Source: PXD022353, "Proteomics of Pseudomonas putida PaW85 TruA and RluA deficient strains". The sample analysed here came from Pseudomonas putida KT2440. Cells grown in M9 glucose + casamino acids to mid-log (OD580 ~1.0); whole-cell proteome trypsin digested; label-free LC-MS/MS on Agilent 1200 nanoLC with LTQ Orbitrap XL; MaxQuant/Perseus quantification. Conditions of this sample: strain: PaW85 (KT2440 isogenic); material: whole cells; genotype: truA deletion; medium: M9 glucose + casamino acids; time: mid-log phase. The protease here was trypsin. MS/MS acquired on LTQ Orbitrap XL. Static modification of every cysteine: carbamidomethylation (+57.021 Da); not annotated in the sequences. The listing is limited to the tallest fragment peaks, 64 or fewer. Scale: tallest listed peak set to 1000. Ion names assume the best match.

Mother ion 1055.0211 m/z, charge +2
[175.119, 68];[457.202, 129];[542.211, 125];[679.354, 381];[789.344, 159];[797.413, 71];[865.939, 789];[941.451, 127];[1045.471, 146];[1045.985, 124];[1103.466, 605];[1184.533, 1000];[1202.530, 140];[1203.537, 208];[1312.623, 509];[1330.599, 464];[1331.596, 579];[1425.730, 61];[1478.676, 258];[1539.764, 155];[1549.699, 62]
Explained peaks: 175.119 is y1 +R, 679.354 is y7, 941.451 is y9 +FD, 1184.533 is y12 +GAD, 1312.623 is y13 +K, 1425.730 is y14 +L, 1539.764 is y15 +N, 457.202 is b5, 797.413 is b8 +LNL
What it could be:
1. AAENALNLKGADFDYGAAAAR	90%
Modifications: none | Calculated monoisotopic mass: 2108.0287 Da | Source protein: ATP synthase epsilon chain (atpC, Q88BX5) | Location: 101-121 | Species: Pseudomonas putida | Observed mass: 2108.028 Da